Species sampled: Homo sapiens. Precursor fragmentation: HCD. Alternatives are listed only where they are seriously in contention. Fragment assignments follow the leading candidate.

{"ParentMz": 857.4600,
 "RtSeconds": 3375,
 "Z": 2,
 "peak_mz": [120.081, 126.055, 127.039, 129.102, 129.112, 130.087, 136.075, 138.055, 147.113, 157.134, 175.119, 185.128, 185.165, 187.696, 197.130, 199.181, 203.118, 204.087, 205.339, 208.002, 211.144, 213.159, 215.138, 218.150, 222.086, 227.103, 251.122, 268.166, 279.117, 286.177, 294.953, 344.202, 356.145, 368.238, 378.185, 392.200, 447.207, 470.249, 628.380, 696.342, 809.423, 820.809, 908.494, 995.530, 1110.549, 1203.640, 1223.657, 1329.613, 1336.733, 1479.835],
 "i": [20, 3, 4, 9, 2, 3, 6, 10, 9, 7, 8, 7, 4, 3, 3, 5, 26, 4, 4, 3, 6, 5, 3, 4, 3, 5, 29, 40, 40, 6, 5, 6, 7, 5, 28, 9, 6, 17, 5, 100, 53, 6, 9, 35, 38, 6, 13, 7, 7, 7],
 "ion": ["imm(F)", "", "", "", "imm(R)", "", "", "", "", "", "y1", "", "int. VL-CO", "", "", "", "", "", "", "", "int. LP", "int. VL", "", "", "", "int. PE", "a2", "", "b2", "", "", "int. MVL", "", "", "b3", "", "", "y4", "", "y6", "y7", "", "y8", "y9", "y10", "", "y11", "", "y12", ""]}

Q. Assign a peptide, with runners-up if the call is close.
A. {"FMVLLDSVLPESAHR": 0.90}